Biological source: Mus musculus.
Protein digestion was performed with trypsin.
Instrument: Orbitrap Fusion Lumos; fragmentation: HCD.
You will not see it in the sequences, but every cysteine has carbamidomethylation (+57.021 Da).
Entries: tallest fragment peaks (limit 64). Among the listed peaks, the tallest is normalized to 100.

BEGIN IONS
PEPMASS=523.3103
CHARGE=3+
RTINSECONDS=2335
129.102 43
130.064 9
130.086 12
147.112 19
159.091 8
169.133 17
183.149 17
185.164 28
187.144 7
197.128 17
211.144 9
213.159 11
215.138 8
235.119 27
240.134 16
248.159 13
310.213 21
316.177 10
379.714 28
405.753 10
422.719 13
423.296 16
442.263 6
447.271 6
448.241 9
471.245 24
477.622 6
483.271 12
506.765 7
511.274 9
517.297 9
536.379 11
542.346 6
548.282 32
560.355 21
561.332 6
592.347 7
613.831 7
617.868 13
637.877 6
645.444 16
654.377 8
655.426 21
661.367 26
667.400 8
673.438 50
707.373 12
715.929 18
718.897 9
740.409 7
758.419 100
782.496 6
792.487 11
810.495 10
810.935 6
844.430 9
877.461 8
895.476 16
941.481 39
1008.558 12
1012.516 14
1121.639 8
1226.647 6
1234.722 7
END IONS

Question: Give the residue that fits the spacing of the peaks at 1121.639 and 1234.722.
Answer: With a residue mass of 113.084, leucine or isoleucine (L/I) matches the gap of 113.083.

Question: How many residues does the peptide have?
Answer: Peptide length = 14 residues.

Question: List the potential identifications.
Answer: HPVLLLHPLGGWTK 99%

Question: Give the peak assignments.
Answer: y1-H2O 129.102; y1-NH3 130.086; y1 147.112; Imm-W 159.091; PV-CO internal 169.133; PL-CO internal 183.149; VL-CO internal 185.164; PV internal 197.128; PL internal 211.144; VL internal 213.159; b2 235.119; y2 248.159; PVL internal 310.213; b3-H2O 316.177; y7²⁺ 379.714; b7²⁺ 405.753; PVLL internal 423.296; b4 447.271; y8²⁺ 448.241; y13³⁺ 477.622; precursor-H2O³⁺ 517.297; PVLLL internal 536.379; b5-H2O 542.346; y5 548.282; b5 560.355; y10²⁺ 561.332; y11²⁺ 617.868; a6 645.444; b6-H2O 655.426; y6 661.367; y12²⁺ 667.400; b6 673.438; y13²⁺ 715.929; y7-H2O 740.409; y7 758.419; b7-H2O 792.487; b7 810.495; y8-H2O 877.461; y8 895.476; y9 1008.558; y10 1121.639; y11 1234.722